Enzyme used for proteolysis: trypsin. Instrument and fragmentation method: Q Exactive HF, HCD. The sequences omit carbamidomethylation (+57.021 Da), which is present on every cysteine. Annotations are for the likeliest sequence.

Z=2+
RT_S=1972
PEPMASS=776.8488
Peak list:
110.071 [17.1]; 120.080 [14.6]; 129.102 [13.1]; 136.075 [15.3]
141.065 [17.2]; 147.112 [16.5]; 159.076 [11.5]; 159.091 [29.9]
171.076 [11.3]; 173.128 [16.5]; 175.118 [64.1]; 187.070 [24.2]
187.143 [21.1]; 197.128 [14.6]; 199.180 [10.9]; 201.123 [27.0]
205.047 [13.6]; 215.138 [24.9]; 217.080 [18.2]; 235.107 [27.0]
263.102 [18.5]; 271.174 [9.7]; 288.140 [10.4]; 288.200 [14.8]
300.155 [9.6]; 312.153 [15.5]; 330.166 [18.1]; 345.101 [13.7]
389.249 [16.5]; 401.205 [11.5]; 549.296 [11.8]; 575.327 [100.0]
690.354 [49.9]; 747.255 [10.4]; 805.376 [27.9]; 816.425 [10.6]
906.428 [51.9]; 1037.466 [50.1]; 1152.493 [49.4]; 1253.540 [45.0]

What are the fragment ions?
ion	m/z
a2	159.076
Imm-W	159.091
y1	175.118
b2	187.070
int IT-28	187.143
int IT-18	197.128
int IT	215.138
int TD	217.080
y2-17	271.174
y2	288.200
b3	300.155
int DIT-18	312.153
int DIT	330.166
y3	389.249
b4	401.205
y4	575.327
y5	690.354
y6	805.376
y7	906.428
y8	1037.466
y9	1152.493
y10	1253.540

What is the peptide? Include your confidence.
ADITDMTDDWTIR - 99%

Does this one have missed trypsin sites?
None.

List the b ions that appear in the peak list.
b2, b3 and b4.

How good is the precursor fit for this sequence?
That is an error of -2.9 ppm, since the calculated m/z is 776.8510.

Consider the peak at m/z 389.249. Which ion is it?
The ion observed at m/z 389.249 is y3. It represents the last 3 residues (TIR), charge 1+.